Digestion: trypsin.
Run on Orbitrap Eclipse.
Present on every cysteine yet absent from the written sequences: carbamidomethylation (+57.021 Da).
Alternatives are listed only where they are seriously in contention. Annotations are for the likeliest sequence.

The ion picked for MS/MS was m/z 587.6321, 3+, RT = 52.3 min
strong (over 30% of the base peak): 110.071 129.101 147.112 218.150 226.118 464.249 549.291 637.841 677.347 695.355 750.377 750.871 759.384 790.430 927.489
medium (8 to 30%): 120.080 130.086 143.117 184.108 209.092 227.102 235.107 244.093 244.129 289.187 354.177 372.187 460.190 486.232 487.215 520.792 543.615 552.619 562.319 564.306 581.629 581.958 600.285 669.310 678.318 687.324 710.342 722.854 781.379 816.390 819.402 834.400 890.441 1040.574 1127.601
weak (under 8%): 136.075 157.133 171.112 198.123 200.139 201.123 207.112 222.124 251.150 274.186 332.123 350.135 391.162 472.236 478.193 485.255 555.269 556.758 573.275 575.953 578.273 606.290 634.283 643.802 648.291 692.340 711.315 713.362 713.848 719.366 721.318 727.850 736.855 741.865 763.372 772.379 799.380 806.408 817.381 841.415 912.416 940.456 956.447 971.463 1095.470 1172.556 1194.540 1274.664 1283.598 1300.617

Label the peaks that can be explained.
110.07: immonium H; 120.08: immonium F; 129.10: y1-18; 130.09: y1-17; 143.12: internal VA-28; 147.11: y1; 171.11: internal VA; 200.14: y2-18; 201.12: y2-17; 218.15: y2; 226.12: b2-18; 227.10: b2-17; 235.11: b4-18^2; 244.09: internal QD; 244.13: b2; 251.15: internal IH; 289.19: y3; 332.12: internal DFS-18; 350.14: internal DFS; 354.18: b3-18; 372.19: b3; 391.16: internal QDF; 464.25: y9^2; 478.19: internal QDFS; 486.23: b8^2; 487.22: b4; 520.79: y10^2; 549.29: y15^3; 562.32: y6; 564.31: y11^2; 581.63: precursor-18^3; 581.96: precursor-17^3; 600.29: b10^2; 606.29: a5; 634.28: b5; 637.84: y12^2; 643.80: b11^2; 677.35: y7; 678.32: b12-18^2; 687.32: b12^2; 695.36: y13^2; 721.32: b6; 727.85: b13-18^2; 736.86: b13^2; 750.38: y14-18^2; 750.87: y14-17^2; 759.38: y14^2; 763.37: b14-18^2; 772.38: b14^2; 790.43: y8; 799.38: b15-17^2; 806.41: a7; 816.39: b7-18; 817.38: b7-17; 834.40: b7; 927.49: y9; 971.46: b8; 1040.57: y10; 1127.60: y11; 1274.66: y12

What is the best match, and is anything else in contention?
#1 DKQDFSIHLDSSVAAK	99%